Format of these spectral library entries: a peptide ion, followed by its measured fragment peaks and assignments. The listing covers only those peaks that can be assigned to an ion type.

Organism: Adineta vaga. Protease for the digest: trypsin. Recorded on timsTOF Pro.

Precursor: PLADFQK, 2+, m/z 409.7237
275.172 (5.8) (y2)
282.178 (4.8) (b3)
300.153 (5.6) (internal LAD)
334.139 (8.0) (internal ADF)
397.211 (27.1) (b4)
422.242 (14.0) (y3)
447.224 (12.8) (internal LADF)
462.201 (5.2) (internal ADFQ)
537.263 (21.9) (y4)
544.268 (5.7) (b5)
590.296 (6.5) (y5-H2O)
591.283 (8.4) (y5-NH3)
608.306 (44.1) (y5)
703.387 (13.7) (y6-H2O)
704.363 (5.5) (y6-NH3)
721.389 (100.0) (y6)
Estimated probability: 95%